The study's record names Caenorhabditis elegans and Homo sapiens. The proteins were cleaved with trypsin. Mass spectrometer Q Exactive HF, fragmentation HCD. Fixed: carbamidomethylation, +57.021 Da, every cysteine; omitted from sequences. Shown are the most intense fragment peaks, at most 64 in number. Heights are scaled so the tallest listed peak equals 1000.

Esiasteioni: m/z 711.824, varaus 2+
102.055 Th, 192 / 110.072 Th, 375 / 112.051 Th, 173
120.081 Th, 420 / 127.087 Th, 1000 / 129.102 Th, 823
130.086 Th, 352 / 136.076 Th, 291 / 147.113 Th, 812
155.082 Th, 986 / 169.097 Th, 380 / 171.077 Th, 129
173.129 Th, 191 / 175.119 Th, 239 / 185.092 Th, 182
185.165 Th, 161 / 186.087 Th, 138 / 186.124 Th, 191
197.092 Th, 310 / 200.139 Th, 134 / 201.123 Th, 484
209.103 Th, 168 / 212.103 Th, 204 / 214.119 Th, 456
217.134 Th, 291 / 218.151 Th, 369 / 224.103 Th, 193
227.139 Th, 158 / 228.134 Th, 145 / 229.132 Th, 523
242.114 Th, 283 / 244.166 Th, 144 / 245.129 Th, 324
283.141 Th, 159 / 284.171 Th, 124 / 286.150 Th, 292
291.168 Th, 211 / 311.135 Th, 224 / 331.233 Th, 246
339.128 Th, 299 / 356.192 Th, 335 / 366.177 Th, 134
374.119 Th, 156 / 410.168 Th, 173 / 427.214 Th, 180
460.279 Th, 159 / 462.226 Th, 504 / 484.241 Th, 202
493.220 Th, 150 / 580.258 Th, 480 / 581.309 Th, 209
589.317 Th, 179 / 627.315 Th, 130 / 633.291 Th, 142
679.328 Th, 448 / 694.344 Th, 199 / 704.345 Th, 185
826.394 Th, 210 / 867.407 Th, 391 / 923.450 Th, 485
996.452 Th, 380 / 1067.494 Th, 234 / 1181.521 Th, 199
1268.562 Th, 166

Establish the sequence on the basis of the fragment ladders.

The neutral mass is 1421.633 Da for the 2+ precursor at m/z 711.824.

y series, reading in from the C-terminus, initial value water plus a proton (19.018):
y1 147.113: +128.095 = K
y2 218.151: +71.038 = A
y3 331.233: +113.082 = L/I
y4 460.279: +129.046 = E
y5 589.317: +129.038 = E
y6 704.345: +115.028 = D
y7 867.407: +163.062 = Y
y8 996.452: +129.045 = E
y9 1067.494: +71.042 = A
y10 1181.521: +114.027 = N
y11 1268.562: +87.041 = S
What remains between the final y ion and the whole peptide (MH+)? 154.08 = a gap that could be G + P

b series, read from the N-terminus, starting from a proton (1.007):
b2 155.082: +154.075 = a gap that could be G + P
b3 242.114: +87.032 = S

Result: (154.075 Da)SNAEYDEELAK, incomplete where a mass is shown. I and L are not distinguished.

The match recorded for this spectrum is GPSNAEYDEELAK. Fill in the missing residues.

- GP: calculated 154.074, observed 154.075
Whole peptide: calculated 1421.631 Da, measured 1421.633.

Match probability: 0.99
Fragment matches:
127.087 a2
155.082 b2
129.102 y1-H2O
147.113 y1
201.123 y2-NH3
214.119 a3
867.407 y7
996.452 y8
218.151 y2
130.086 y1-NH3
339.128 b4-NH3
136.076 Y immonium
242.114 b3
331.233 y3
1067.494 y9
1181.521 y10
224.103 b3-H2O
102.055 E immonium
704.345 y6
185.092 int. PS
589.317 y5
410.168 b5-NH3
1268.562 y11
460.279 y4
374.119 int. DEE
186.087 int. NA
200.139 y2-H2O